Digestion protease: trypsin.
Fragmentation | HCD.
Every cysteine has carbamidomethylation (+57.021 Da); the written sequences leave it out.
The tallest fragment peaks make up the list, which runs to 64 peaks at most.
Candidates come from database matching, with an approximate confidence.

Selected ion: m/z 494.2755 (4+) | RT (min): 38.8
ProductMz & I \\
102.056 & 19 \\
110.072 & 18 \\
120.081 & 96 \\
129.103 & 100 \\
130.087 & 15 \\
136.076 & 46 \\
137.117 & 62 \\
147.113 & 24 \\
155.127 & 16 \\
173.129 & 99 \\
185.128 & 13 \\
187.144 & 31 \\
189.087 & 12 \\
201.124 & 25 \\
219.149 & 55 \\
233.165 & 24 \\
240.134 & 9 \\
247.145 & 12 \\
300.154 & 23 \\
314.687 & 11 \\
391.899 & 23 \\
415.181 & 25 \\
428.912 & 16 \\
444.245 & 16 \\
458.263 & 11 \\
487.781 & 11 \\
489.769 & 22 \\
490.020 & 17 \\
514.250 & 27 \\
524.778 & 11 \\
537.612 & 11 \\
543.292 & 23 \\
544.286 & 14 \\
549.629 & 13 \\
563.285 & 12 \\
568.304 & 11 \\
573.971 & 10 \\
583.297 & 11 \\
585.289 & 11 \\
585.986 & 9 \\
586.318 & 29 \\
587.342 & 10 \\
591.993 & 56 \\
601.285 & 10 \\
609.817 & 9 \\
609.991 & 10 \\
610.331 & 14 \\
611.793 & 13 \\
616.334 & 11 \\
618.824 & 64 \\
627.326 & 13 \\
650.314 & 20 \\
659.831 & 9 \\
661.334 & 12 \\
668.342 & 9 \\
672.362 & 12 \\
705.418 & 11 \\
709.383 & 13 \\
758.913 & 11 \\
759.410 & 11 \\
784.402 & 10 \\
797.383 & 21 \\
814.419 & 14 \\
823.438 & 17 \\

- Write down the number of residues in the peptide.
  It contains 17 residues.

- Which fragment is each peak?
  147.113 [y1], 487.781 [y8^2+], 587.342 [y10^2+], 391.899 [y10^3+], 709.383 [y12^2+], 758.913 [y13^2+], 823.438 [y14^2+], 591.993 [y15^3+], 444.245 [y15^4+], 201.124 [b2], 458.263 [b4], 672.362 [b6], 609.991 [b16^3+], 129.103 [y1-18], 130.087 [y1-17], 314.687 [y5-18^2+], 173.129 [a2], 489.769 [precursor-18^4+], 490.020 [precursor-17^4+], 415.181 [int. VDEA], 102.056 [imm E], 610.331 [b16^3+ isotope], 759.410 [y13^2+ isotope]

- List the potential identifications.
  1. SIKEVDEAKAKEEKLEK (very strong)